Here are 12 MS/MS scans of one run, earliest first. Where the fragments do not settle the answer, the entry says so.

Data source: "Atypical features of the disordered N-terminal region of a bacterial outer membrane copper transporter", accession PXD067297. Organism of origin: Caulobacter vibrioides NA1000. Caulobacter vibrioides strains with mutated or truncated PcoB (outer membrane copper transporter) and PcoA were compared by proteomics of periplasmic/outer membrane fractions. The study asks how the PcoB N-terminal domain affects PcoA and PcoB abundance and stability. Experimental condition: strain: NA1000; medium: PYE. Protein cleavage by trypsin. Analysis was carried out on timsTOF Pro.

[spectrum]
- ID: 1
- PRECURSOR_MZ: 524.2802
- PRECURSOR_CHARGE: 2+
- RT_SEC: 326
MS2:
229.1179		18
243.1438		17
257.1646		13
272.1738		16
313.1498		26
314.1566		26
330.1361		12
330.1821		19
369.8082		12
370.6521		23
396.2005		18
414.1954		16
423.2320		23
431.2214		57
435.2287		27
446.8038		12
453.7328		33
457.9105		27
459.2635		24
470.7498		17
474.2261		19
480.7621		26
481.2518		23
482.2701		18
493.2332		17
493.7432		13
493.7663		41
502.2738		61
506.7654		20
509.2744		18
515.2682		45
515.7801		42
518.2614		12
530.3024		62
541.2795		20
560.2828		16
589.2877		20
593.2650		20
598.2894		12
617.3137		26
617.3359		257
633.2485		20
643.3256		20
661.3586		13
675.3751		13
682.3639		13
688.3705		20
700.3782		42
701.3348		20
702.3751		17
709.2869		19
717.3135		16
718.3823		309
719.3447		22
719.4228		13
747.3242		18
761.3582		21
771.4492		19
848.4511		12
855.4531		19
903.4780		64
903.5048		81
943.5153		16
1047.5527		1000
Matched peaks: 459.2635 [y4] | 530.3024 [y5] | 617.3359 [y6] | 718.3823 [y7] | 903.5048 [y8] | 480.7621 [y9^2] | 330.1821 [b3] | 431.2214 [b4] | 518.2614 [b5] | 589.2877 [b6] | 700.3782 [y7-H2O] | 313.1498 [b3-NH3] | 414.1954 [b4-NH3] | 515.2682 [prec-H2O^2] | 1047.5527 [prec]
First choice: SGK(+57.02)TSAGNLR
Certainty: 75%
Measured neutral mass: 1046.546 Da

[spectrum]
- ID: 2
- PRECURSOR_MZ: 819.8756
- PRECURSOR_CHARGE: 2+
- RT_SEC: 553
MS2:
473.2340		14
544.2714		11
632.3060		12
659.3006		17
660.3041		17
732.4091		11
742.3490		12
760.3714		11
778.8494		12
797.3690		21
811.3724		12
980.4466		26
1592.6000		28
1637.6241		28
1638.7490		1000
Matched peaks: 632.3060 [y7] | 760.3714 [y8] | 980.4466 [y10] | 473.2340 [b4] | 544.2714 [b5] | 659.3006 [b6] | 742.3490 [y8-H2O] | 811.3724 [prec-NH3^2] | 1638.7490 [prec]
First choice: TGK(+57.02)EADGYQNAGASGR
Certainty: 30%
Close rivals: (+57.02)-TGKEADGYQNAGASGR (5%)
Measured neutral mass: 1637.737 Da

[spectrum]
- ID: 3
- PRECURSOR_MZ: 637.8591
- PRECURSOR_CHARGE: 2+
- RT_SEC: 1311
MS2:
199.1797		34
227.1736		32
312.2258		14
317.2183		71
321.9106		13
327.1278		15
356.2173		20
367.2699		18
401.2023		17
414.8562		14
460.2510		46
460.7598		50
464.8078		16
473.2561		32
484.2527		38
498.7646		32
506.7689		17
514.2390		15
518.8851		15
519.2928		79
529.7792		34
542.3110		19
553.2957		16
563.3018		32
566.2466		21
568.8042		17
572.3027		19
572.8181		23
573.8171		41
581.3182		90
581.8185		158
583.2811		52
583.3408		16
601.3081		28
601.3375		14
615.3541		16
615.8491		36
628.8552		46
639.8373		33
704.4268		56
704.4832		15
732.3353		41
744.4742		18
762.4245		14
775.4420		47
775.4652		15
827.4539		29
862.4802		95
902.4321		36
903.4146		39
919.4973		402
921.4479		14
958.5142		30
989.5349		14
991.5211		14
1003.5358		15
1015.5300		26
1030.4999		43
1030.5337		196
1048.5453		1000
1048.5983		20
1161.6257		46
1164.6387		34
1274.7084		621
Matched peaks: 317.2183 [y3] | 519.2928 [y5] | 775.4420 [y7] | 862.4802 [y8] | 919.4973 [y9] | 460.2510 [y9^2] | 1048.5453 [y10] | 1161.6257 [y11] | 581.3182 [y11^2] | 227.1736 [b2] | 356.2173 [b3] | 827.4539 [b8] | 958.5142 [b9] | 1015.5300 [b10] | 1030.5337 [y10-H2O] | 572.3027 [y11-H2O^2] | 553.2957 [b6-H2O] | 199.1797 [a2] | 628.8552 [prec-H2O^2] | 1274.7084 [prec]
First choice: IIEGSAK(+57.02)AMGLK
Certainty: 75%
Measured neutral mass: 1273.704 Da

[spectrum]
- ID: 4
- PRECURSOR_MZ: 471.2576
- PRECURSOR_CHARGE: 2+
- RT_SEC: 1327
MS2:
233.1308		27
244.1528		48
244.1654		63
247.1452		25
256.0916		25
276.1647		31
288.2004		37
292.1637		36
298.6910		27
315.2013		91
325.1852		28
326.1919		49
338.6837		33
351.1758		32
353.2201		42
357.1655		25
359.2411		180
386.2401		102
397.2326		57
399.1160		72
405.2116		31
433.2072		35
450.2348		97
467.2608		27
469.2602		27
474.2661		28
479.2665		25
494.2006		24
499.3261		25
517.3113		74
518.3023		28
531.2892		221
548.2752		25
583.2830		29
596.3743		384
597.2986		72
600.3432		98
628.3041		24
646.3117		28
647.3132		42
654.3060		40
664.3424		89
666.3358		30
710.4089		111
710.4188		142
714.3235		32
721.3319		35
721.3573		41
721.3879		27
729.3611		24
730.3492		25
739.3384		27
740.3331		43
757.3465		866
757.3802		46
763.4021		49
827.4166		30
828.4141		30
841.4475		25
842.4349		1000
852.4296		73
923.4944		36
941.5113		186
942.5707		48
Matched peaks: 288.2004 [y2] | 359.2411 [y3] | 474.2661 [y4] | 531.2892 [y5] | 646.3117 [y6] | 729.3611 [y7] | 842.4349 [y8] | 583.2830 [b6] | 654.3060 [b7] | 628.3041 [y6-H2O] | 450.2348 [b5-H2O] | 256.0916 [internal-T(-18.01)DG]
First choice: VLT(-18.01)DGDALR
Certainty: 75%
Close rivals: VLTD(-18.01)GDALR (10%)
From protein: Nucleotidyltransferase family protein (CCNA_01210, A0A0H3C7D9); Measured neutral mass: 940.501 Da

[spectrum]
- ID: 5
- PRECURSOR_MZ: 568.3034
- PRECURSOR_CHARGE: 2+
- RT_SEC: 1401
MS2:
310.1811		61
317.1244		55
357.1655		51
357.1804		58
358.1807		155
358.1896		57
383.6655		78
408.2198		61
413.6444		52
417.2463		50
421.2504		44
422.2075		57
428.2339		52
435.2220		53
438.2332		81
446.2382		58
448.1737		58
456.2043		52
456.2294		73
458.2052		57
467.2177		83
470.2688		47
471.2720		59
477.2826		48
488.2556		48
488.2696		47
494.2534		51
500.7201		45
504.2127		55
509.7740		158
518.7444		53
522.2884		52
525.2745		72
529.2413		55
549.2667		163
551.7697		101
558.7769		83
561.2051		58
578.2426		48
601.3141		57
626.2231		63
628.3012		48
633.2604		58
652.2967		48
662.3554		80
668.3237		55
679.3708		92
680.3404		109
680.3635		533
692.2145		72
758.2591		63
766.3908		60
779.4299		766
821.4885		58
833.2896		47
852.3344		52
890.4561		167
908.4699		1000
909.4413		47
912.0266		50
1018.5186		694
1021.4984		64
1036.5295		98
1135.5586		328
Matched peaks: 310.1811 [y2] | 438.2332 [y3] | 680.3635 [y5] | 779.4299 [y6] | 908.4699 [y7] | 1036.5295 [y8] | 357.1804 [b3] | 549.2667 [y4-H2O] | 890.4561 [y7-H2O] | 1018.5186 [y8-H2O] | 509.7740 [y8-H2O^2]
First choice: VQEVLQ(+0.98)QYK
Certainty: 90%
Close rivals: VQEVLQQ(+0.98)YK (5%)
Calculated monoisotopic mass: 1134.5921 Da; Mass error: +0.1 ppm; Cleavages seen: 6 of 8; From protein: ATP synthase subunit beta (atpD, Q9A2V9); Measured neutral mass: 1134.592 Da; Order not shown by the fragments: L5-Q6, Y8-K9

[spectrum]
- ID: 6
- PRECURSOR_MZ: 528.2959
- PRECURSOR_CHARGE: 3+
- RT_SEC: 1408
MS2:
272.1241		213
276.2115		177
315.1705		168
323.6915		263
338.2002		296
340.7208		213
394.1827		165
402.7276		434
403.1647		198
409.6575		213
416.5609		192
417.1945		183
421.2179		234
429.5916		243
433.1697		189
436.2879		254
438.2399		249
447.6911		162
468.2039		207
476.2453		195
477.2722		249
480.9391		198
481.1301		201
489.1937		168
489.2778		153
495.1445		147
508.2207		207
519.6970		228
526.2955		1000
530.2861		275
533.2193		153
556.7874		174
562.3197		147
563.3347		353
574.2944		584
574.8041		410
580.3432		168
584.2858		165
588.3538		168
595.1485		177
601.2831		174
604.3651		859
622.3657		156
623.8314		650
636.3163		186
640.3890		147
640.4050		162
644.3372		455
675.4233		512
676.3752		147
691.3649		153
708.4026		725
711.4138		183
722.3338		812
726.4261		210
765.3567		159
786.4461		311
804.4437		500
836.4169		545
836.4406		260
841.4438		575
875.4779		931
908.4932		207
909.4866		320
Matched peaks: none made
First choice: no reliable match
Measured neutral mass: 1581.866 Da

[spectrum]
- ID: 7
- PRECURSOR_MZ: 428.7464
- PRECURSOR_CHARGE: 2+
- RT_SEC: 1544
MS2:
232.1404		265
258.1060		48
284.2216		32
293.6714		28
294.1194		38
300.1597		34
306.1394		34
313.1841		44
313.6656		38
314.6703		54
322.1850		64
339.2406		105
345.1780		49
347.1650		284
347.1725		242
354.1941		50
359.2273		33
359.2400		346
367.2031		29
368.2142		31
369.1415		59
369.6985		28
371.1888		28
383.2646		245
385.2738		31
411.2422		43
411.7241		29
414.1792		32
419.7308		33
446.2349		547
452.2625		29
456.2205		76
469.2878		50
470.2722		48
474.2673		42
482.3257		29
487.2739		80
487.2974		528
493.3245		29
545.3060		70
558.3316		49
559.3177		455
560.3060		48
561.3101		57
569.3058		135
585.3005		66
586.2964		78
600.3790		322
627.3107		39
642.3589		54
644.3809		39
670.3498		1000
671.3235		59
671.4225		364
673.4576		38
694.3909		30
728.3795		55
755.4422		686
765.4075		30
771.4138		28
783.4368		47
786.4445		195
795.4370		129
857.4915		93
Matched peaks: 232.1404 [y2] | 347.1650 [y3] | 446.2349 [y4] | 559.3177 [y5] | 642.3589 [y6] | 755.4422 [y7]
First choice: TLT(-18.01)LVDGR
Certainty: 80%
Close rivals: T(-18.01)LTLVDGR (5%)
From protein: TonB-dependent outer membrane receptor ChvT (chvT, A0A0H3CCA6); Measured neutral mass: 855.478 Da

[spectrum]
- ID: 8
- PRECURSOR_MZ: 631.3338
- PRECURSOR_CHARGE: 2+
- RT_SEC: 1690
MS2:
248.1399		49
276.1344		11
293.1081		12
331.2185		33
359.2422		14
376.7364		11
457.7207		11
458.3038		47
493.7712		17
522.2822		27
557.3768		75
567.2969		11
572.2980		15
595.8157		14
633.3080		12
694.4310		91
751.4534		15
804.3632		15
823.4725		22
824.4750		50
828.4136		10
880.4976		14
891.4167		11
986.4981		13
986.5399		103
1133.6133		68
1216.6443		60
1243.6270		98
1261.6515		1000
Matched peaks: 359.2422 [y3] | 458.3038 [y4] | 557.3768 [y5] | 694.4310 [y6] | 823.4725 [y7] | 986.5399 [y8] | 493.7712 [y8^2] | 1133.6133 [y9] | 276.1344 [b2] | 804.3632 [b6] | 248.1399 [a2]
First choice: (+57.02)-AFYEHVVIAR
Certainty: 70%
Measured neutral mass: 1260.653 Da

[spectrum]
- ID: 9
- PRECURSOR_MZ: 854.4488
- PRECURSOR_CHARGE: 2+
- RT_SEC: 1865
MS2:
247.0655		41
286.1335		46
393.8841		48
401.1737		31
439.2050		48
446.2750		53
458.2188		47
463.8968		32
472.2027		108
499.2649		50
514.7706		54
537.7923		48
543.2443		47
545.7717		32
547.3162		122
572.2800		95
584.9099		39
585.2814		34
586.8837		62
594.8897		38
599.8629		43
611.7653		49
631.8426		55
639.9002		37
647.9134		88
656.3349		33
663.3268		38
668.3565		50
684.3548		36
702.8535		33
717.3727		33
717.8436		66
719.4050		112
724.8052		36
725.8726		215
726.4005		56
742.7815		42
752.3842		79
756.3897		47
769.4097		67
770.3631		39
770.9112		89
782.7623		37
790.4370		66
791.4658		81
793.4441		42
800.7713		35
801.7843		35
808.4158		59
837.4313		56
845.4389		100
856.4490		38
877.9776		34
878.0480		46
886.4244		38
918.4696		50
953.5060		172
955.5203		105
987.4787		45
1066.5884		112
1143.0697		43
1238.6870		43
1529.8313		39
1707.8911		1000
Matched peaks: 446.2750 [y4] | 547.3162 [y5] | 719.4050 [y7] | 790.4370 [y8] | 953.5060 [y9] | 1066.5884 [y10] | 1238.6870 [y12] | 725.8726 [y14^2] | 769.4097 [y15^2] | 918.4696 [b9] | 668.3565 [y13-H2O^2] | 717.3727 [y14-NH3^2] | 845.4389 [prec-H2O^2] | 1707.8911 [prec]
First choice: AVSPDTAIYATATGNKK
Certainty: 99%
Calculated monoisotopic mass: 1706.8839 Da; Mass error: -0.5 ppm; Cleavages seen: 9 of 16; From protein: Beta-barrel porin type 2 (CCNA_00162, A0A0H3C3X1); Measured neutral mass: 1706.883 Da; Order not shown by the fragments: A1-V2, P4-D5, T6-A7, T11-A12, G14-K17

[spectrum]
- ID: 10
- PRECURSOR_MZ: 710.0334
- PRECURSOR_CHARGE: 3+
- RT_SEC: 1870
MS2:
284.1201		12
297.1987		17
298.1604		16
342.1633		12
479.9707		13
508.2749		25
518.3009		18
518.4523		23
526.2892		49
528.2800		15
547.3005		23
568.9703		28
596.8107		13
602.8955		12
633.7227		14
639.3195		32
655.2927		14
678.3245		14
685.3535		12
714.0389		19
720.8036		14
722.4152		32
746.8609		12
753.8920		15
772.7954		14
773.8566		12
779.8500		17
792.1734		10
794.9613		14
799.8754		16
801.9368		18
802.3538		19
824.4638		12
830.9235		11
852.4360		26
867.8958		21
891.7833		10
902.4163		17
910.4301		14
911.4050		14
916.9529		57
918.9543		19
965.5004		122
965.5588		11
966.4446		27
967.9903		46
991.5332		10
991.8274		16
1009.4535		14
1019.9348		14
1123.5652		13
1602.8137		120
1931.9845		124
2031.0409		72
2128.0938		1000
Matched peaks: 722.4152 [y6] | 965.5004 [y9] | 547.3005 [y10^2] | 1602.8137 [y15] | 852.4360 [y16^2] | 916.9529 [y17^2] | 1931.9845 [y18] | 2031.0409 [y19] | 526.2892 [b5] | 508.2749 [b5-H2O] | 2128.0938 [prec]
First choice: PVVETPPEGEKGDAYTVLAR
Certainty: 90%
Calculated monoisotopic mass: 2127.0848 Da; Mass error: -3.0 ppm; Cleavages seen: 8 of 19; From protein: DNA polymerase III subunit gamma/tau (dnaX, A0A0H3C6E2); Measured neutral mass: 2127.078 Da; Order not shown by the fragments: P6-E10, G12-A14, Y15-R20

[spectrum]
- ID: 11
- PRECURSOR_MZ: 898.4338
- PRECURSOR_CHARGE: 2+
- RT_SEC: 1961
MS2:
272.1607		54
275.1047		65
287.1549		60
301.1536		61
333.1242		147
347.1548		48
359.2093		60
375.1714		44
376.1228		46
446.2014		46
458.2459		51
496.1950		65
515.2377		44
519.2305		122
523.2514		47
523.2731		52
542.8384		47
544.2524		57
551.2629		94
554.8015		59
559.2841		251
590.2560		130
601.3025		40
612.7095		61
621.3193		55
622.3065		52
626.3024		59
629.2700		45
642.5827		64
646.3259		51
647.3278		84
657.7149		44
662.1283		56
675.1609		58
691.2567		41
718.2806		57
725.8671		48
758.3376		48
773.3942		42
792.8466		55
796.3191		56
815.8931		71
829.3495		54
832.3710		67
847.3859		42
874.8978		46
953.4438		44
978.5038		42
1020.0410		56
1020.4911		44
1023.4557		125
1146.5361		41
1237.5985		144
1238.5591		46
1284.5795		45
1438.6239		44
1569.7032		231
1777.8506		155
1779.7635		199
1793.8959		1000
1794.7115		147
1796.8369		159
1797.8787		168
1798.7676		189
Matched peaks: 978.5038 [y10] | 1569.7032 [y16] | 458.2459 [b4] | 646.3259 [b6] | 359.2093 [a3]
First choice: IIC(+57.02)ATSGDTGGAAVEAFR
Certainty: 85%
Calculated monoisotopic mass: 1794.8570 Da; Mass error: -2.2 ppm; Cleavages seen: 4 of 17; From protein: Threonine synthase (CCNA_03510, A0A0H3CCG0); Measured neutral mass: 1794.853 Da; Order not shown by the fragments: C3-A4, T5-S6, G7-D8, T9-R18

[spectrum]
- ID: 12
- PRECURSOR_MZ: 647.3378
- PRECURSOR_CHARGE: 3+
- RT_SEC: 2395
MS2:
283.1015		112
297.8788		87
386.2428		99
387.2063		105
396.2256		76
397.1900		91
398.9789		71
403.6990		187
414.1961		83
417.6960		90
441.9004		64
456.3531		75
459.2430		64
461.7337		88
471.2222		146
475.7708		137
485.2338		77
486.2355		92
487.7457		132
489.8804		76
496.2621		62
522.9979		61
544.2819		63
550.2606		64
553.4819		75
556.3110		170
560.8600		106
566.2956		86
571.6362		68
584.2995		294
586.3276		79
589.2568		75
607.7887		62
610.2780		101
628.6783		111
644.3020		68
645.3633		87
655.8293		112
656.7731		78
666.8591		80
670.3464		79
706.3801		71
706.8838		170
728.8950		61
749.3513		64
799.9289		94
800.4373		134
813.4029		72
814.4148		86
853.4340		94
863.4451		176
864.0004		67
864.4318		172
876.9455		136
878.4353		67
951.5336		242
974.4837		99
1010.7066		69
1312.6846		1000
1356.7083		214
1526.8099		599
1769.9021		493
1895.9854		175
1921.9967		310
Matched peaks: 386.2428 [y4] | 610.2780 [y6] | 403.6990 [y8^2] | 974.4837 [y10] | 487.7457 [y10^2] | 544.2819 [y11^2] | 1356.7083 [y14] | 1526.8099 [y16] | 1769.9021 [y19] | 414.1961 [b5] | 485.2338 [b6] | 584.2995 [b7] | 853.4340 [b10] | 670.3464 [y14-NH3^2] | 876.9455 [y19-NH3^2] | 566.2956 [b7-H2O] | 589.2568 [internal-PAPVE(+23.96)A]
First choice: GLGDAAVPATIPAPVEAAPAK, carrying an aluminium ion in place of three protons (+23.958 Da) at an undetermined site
Certainty: 40%
Measured neutral mass: 1938.992 Da